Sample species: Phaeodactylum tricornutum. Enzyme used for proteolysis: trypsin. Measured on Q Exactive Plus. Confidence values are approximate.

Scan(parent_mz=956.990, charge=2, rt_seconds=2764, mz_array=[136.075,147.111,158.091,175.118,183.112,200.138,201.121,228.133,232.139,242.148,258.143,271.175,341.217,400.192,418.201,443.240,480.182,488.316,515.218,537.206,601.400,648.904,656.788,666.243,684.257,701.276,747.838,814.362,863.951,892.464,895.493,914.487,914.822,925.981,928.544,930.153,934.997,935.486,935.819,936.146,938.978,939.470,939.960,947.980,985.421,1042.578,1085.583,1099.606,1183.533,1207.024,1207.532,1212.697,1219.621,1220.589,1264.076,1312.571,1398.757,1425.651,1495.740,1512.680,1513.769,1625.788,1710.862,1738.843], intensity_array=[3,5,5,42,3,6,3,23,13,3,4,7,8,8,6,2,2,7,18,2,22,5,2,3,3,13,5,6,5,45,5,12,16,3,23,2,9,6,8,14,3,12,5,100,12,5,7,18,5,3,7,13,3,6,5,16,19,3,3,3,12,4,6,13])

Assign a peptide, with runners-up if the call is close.
EGGRDGEIGNPTEISILR [99%]

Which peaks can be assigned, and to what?
ion	m/z
y(1)	175.118
y(4)	488.316
y(5)	601.400
y(8)	928.544
y(9)	1042.578
y(10)	1099.606
y(11)	1212.697
y(13)	1398.757
y(14)	1513.769
y(16)²⁺	863.951
y(17)²⁺	892.464
b(4)	400.192
b(5)	515.218
b(7)	701.276
b(8)	814.362
b(10)	985.421
b(12)	1183.533
b(13)	1312.571
b(13)²⁺	656.788
b(14)	1425.651
b(15)	1512.680
b(16)	1625.788
b(17)	1738.843
y(1)-NH3	158.091
y(2)-NH3	271.175
b(7)-NH3	684.257
b(15)-H2O²⁺	747.838
a(17)	1710.862
prec-H2O²⁺	947.980
internal IS-H2O	183.112
internal IS	201.121

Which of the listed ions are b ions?
b4, b5, b7, b8, b10, b12, b13, b14, b15, b16 and b17.